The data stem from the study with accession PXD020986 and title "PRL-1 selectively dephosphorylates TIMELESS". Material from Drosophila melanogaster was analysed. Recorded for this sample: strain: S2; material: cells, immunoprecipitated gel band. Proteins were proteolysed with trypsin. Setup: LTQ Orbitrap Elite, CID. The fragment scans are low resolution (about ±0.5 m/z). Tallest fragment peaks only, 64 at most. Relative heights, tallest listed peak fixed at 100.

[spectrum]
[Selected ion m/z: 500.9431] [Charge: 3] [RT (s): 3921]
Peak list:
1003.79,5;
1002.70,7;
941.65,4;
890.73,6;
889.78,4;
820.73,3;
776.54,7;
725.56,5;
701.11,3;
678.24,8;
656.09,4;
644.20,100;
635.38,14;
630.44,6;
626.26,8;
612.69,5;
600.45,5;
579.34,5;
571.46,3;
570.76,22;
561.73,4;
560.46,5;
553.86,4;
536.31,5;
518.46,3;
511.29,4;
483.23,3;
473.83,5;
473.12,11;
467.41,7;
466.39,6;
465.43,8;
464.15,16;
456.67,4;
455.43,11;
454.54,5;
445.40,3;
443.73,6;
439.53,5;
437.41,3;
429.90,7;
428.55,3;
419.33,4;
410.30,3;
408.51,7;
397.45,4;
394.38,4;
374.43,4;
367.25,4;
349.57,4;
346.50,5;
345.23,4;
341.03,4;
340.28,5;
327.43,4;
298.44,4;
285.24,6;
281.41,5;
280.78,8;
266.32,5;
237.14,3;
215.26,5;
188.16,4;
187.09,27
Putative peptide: TLFHLLTDYLHK
Certainty: high, 99%
Precursor mass error: -4.1 ppm
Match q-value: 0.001
Protein match: Eukaryotic translation initiation factor 4G2, isoform A (eIF4G2, Q9VCH1)
Position in protein: 1733-1744
Order not shown by the fragments: T1-L2, T7-D8, L10-H11
Peaks accounted for:
- a2+, 187.09
- b2+, 215.26
- y3+, 397.45
- y7++, 445.40
- y4+, 560.46
- y9++, 570.76
- y10++, 644.20
- b11++, 678.24
- b6+, 725.56
- y6+, 776.54
- b8+, 941.65
- y8+, 1002.70
- y8+ 13C, 1003.79